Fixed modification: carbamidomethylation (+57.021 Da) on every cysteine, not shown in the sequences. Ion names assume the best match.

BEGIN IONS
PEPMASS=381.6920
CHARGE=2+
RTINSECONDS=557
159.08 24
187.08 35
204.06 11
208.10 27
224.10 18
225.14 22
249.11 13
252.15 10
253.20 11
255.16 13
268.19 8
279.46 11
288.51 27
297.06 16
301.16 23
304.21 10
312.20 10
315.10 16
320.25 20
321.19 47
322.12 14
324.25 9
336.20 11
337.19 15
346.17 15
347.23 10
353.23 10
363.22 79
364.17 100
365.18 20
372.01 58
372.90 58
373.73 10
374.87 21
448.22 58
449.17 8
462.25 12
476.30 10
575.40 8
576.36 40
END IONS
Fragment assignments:
204.06	y2
301.16	y3
448.22	y4
576.36	y5
324.25	y6^2
187.08	b2
315.10	b3
462.25	b4
297.06	b3-18
159.08	a2
372.90	precursor-18^2
449.17	y4 isotope
Best match: N(+0.98)AQFPGK 0.99
Modified residues: deamidation on N1
Formula: C34H51N9O11
Explained intensity: 33%
Cleavages seen: 5 of 6
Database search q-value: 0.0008
Protein: Kinetoplastid membrane protein 11 (KMP-11/1, P69300)
Residues: 86-92
Neutral mass: 761.369 Da
Residues the ladder does not order: G6-K7

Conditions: Species: Trypanosoma brucei brucei TREU927. Sample conditions: strain: TREU927; material: affinity-purified mitoribosomal small subunit assembly intermediate. Digestion: trypsin. The measurements were made on LTQ Orbitrap Elite. Expect fragment mass errors of up to 0.5 m/z.